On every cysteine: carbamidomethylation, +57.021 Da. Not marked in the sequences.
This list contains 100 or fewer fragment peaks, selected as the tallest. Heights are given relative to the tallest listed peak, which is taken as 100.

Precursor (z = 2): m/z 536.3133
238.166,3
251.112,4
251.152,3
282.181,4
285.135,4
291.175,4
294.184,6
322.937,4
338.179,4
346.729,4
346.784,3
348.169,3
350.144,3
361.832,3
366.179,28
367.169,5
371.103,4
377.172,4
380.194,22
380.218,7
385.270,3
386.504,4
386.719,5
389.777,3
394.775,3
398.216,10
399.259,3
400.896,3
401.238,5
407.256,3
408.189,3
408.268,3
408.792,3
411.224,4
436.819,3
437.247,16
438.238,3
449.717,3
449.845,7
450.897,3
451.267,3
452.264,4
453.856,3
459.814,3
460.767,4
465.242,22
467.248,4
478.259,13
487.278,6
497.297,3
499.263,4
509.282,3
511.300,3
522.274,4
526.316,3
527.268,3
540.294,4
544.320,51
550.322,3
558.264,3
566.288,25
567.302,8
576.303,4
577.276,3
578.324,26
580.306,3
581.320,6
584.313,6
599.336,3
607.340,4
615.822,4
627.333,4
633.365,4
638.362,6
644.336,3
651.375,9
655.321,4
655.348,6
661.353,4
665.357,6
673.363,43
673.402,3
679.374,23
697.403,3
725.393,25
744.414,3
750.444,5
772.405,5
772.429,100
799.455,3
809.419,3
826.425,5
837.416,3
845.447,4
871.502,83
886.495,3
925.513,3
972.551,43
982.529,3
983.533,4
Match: VTVVEHLFK
Match confidence: 99%
Precursor mass error: -0.4 ppm
Annotated peaks:
251.152 int HL
282.181 b_3-18
294.184 y_2
366.179 int VEH
380.194 int EHL
386.719 y_6^2
398.216 int HLF
399.259 b_4
465.242 int VVEH
478.259 y_8-17^2
544.320 y_4
655.348 y_5-18
665.357 b_6
673.363 y_5
772.429 y_6
871.502 y_7
925.513 b_8
972.551 y_8

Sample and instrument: Species: Bos taurus. Recorded for this sample: material: pool of 4 embryos; time: 4-6 cell stage. The sample was digested using trypsin. Instrument | timsTOF.